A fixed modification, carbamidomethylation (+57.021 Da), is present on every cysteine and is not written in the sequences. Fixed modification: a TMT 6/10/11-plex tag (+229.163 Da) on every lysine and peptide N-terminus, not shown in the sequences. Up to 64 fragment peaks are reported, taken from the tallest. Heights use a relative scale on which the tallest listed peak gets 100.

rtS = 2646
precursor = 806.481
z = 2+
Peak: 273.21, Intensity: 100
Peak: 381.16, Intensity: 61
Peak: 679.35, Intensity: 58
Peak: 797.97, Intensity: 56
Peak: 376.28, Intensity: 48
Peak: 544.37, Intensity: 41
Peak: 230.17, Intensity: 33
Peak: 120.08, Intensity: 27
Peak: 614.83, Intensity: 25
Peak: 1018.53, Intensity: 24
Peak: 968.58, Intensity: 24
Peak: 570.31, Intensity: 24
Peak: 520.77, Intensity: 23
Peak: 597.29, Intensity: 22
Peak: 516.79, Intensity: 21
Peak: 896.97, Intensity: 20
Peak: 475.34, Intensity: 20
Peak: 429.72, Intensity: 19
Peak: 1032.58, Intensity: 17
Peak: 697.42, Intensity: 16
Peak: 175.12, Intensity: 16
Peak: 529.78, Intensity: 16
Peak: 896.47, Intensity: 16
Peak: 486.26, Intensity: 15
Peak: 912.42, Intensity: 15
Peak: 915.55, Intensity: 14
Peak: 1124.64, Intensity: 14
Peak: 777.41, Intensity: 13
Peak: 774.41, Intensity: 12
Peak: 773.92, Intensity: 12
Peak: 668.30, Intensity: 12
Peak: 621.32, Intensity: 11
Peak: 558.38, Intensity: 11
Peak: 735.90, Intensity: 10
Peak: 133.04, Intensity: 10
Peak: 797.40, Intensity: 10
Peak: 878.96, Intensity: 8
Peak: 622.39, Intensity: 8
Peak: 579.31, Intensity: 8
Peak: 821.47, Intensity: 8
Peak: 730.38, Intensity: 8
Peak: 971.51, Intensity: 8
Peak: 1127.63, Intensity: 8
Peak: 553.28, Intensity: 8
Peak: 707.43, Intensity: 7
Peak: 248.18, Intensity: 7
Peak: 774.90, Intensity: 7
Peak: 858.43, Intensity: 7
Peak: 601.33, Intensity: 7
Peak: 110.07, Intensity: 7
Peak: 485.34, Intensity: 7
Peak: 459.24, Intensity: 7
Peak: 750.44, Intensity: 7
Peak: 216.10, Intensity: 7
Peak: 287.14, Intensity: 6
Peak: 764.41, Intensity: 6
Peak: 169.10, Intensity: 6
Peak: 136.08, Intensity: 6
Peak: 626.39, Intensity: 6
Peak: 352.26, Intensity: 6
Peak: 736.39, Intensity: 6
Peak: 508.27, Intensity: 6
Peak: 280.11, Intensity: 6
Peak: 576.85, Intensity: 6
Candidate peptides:
- VRPDTIIQVWR: fairly high, 90%
Modifications: only the fixed ones; Calculated mass: 1610.9460 Da; Matched intensity: 15%; Source protein: Beta-hexosaminidase subunit alpha (Hexa, Q641X3); Location: 382-392; Taxon: Rattus norvegicus
Fragment annotation:
  175.12 y1
  230.17 whole tag
  485.34 b2
  576.85 b8++
  626.39 b9++
  697.42 b4
  797.97 p-NH3++
  915.55 y7
  1127.63 y9
Another precursor seems to contribute: AYHEQLSVAEITNACFEPANQM(ox)VK (4+, m/z 806.91): y1 376.28, y2 475.34, b4 730.38, y4 750.44, b5 858.43, b6 971.51, y7 1032.58

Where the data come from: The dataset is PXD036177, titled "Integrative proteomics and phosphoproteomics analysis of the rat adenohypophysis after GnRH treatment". Origin (species): Rattus norvegicus. Sample details: material: adenohypophysis; multiplexed conditions: negative control and GnRH (gonadorelin) treated. Proteins were cut into peptides with trypsin. How were the spectra acquired? On Q Exactive HF, using HCD.